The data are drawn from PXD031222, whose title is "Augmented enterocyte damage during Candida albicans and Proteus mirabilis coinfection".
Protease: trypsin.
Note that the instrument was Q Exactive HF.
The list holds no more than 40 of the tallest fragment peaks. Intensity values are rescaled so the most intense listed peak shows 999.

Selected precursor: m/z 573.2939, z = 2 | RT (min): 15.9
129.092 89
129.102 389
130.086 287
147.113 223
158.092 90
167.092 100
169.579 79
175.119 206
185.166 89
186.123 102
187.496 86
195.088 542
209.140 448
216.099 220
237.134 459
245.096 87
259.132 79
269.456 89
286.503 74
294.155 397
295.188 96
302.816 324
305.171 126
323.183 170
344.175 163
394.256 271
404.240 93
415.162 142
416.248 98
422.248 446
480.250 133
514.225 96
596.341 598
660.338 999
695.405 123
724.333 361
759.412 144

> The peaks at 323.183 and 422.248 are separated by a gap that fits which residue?
A difference of 99.065 is observed; it matches valine (V), residue mass 99.068.

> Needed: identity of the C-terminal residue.
Lysine, symbol K.

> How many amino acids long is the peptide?
A total of 10 residues.

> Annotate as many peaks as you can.
660.338: y6-CH4SO+
422.248: b4+
294.155: int GHV
129.102: y1-H2O+
724.333: y6+
130.086: y1-NH3+
394.256: a4+
147.113: y1+
323.183: b3+
480.250: y4+
305.171: b3-H2O+
186.123: b2+
416.248: y4-CH4SO+
295.188: a3+
404.240: b4-H2O+

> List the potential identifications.
KGHVPM(ox)SM(ox)VK
Confidence: 99%

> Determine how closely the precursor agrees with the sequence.
The theoretical m/z is 573.2939, which gives an error of 0.0 ppm.

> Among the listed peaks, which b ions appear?
b2, b3 and b4.

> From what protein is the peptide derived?
Trigger factor (tig, B4EU52, Proteus mirabilis), residues 46 to 55.